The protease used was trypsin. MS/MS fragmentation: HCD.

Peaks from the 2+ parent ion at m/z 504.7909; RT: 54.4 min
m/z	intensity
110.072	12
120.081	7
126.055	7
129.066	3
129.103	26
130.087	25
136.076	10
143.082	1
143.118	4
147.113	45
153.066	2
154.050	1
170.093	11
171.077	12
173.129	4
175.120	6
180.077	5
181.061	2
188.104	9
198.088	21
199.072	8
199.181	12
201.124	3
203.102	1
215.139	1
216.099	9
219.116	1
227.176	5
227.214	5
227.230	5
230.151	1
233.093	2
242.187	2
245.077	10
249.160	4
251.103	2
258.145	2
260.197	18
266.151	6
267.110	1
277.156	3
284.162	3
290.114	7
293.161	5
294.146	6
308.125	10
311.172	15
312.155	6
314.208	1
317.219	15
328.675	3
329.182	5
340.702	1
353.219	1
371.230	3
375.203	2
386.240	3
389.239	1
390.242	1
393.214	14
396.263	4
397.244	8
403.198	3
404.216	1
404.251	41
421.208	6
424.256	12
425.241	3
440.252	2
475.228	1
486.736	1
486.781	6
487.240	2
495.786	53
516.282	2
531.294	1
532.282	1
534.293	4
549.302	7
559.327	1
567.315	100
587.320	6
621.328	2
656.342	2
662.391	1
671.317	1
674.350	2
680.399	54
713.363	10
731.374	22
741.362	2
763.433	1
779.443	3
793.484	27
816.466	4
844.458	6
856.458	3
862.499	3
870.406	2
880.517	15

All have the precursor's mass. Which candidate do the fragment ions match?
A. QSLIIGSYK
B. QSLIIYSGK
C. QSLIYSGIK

Answer: C (QSLIYSGIK).

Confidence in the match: 99%
Ions assigned:
mz,ion
129.10,y1-H2O
130.09,y1-NH3
136.08,imm. Y
147.11,y1
173.13,internal SL-CO
188.10,a2
198.09,b2-H2O
199.07,b2-NH3
199.18,internal LI-CO
201.12,internal SL
216.10,b2
227.18,internal LI
233.09,internal YS-H2O
242.19,y2-H2O
249.16,internal IY-CO
251.10,internal YS
258.15,internal SGI
260.20,y2
277.16,internal IY
284.16,y5^2
290.11,internal YSG-H2O
308.13,internal YSG
311.17,b3-H2O
312.16,b3-NH3
314.21,internal SLI
317.22,y3
329.18,b3
340.70,y6^2
386.24,y4-H2O
390.24,internal LIY
397.24,y7^2
404.25,y4
421.21,internal IYSG
424.26,b4-H2O
425.24,b4-NH3
495.79,precursor-H2O^2
549.30,y5-H2O
567.32,y5
587.32,b5-H2O
662.39,y6-H2O
674.35,b6-H2O
680.40,y6
731.37,b7-H2O
793.48,y7
844.46,b8-H2O
862.50,y8-H2O
880.52,y8